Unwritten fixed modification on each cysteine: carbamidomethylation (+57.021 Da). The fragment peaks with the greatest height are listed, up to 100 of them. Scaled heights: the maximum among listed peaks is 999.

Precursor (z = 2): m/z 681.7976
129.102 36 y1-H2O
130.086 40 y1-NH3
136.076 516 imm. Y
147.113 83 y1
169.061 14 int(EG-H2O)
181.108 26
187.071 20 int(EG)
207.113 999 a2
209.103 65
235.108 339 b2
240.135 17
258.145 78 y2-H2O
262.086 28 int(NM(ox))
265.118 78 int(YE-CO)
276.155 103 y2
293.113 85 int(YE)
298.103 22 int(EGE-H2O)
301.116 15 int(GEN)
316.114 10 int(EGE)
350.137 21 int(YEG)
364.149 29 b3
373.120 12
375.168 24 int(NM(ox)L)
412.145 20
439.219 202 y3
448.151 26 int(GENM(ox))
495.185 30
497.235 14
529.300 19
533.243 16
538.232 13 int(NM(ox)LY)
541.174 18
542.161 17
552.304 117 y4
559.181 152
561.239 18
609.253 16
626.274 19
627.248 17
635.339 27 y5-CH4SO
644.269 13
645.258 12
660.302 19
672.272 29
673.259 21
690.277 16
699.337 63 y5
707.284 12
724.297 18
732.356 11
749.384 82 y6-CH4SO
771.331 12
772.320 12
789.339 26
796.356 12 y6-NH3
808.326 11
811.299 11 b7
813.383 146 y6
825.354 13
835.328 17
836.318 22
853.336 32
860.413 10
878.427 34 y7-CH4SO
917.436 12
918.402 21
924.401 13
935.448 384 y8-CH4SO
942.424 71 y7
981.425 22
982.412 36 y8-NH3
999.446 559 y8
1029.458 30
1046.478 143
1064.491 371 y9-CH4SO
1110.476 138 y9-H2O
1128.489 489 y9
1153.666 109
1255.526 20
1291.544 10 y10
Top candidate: AYEGENM(ox)LYEK
Confidence in the match: 0.99
Mods: oxidation on M7; Molecular formula: C59H87N13O22S; Mass error: -0.2 ppm; Share of listed intensity explained: 82%; Bond coverage: 10 of 10; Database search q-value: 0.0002; Precursor neutral mass: 1361.581 Da; Stretches of unproven order: none

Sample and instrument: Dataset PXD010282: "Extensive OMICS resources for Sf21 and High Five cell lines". The study covers Spodoptera frugiperda and Trichoplusia ni. Experimental condition: strain: High Five; material: cells; extract: tryptic peptides, high pH reversed-phase prefractionated; method: MaxQuant Andromeda peak list, HCD FTMS. Protease: trypsin. Peaks come from MaxQuant's processed lists, in which most multiply charged fragments are given as 1+.